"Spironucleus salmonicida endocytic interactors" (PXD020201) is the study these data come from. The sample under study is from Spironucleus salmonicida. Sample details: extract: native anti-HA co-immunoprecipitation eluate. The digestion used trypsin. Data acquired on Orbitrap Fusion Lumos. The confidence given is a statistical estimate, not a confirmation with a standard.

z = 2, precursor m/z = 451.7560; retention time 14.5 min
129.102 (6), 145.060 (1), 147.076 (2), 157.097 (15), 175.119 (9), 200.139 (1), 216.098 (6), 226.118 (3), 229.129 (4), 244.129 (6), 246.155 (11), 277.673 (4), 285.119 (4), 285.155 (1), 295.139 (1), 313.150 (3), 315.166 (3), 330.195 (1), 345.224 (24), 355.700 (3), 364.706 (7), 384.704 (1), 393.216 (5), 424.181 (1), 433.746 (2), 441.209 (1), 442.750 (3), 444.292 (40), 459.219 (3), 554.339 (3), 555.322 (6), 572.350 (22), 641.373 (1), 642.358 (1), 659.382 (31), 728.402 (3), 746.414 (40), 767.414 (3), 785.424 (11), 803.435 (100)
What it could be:
#1 VGSSQVVAR: 0.99
Modifications: none | Monoisotopic mass: 901.4981 Da | Precursor error: -0.8 ppm | Explained intensity: 92% | Backbone bonds with an ion: 8 of 8 | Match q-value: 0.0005 | From protein: DNA-directed RNA polymerase subunit beta (SS50377_11806, V6LTW4) | Location: 447-455 | Precursor neutral mass: 901.497 Da | Order taken from the database: none
Fragment ions:
129.102 → a2+
145.060 → int. GS
157.097 → b2+
175.119 → y1+
216.098 → int. SQ
226.118 → b3-H2O+
229.129 → y2-NH3+
244.129 → b3+
246.155 → y2+
313.150 → b4-H2O+
315.166 → int. SQV
330.195 → y6++
345.224 → y3+
364.706 → y7-H2O++
393.216 → y8-H2O++
441.209 → b5-H2O+
442.750 → prec-H2O++
444.292 → y4+
459.219 → b5+
555.322 → y5-NH3+
572.350 → y5+
641.373 → y6-H2O+
642.358 → y6-NH3+
659.382 → y6+
746.414 → y7+
785.424 → y8-H2O+
803.435 → y8+